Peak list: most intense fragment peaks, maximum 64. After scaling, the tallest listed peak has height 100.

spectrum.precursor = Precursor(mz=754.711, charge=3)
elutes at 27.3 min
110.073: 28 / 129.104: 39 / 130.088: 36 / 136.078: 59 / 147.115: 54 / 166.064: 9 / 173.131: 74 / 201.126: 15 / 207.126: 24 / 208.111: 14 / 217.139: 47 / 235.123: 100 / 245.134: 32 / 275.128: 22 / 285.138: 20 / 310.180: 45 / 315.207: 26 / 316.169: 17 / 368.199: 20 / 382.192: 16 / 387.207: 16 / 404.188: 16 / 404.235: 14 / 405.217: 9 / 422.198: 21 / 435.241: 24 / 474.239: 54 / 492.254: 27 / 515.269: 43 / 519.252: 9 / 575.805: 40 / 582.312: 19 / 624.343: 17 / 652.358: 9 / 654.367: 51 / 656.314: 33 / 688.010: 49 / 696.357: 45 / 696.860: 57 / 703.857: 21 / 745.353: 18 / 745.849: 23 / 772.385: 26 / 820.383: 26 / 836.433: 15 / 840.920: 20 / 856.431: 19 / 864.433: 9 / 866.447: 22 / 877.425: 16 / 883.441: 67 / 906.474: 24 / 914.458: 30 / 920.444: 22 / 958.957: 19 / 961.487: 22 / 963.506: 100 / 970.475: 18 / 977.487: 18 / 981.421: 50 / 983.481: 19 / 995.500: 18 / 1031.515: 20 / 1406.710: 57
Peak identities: 147.115 y1, 310.180 y2, 624.343 y5, 836.433 y7, 1406.710 y12, 703.857 y12^2, 772.385 y13^2, 840.920 y14^2, 914.458 y15^2, 1031.515 y17^2, 688.010 y17^3, 201.126 b2, 435.241 b4, 582.312 b5, 856.431 b7, 920.444 b16^2, 129.104 y1-H2O, 130.088 y1-NH3, 173.131 a2, 382.192 internal-PHF, 422.198 internal-HFH, 474.239 internal-ETSR, 519.252 internal-PHFH, 656.314 internal-PHFHH, 110.073 imm(H), 136.078 imm(Y)
Top hit: SLPHFHHPETSRPDSNIYK
Est. probability: 0.99
Modifications: none; Theoretical neutral mass: 2261.0978 Da; Backbone bonds with an ion: 10 of 18; Order not shown by the fragments: S1-L2, P3-H4, P8-R12, P13-D14, S15-N16

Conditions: Sample organism: Homo sapiens. The spectra were recorded with HCD fragmentation.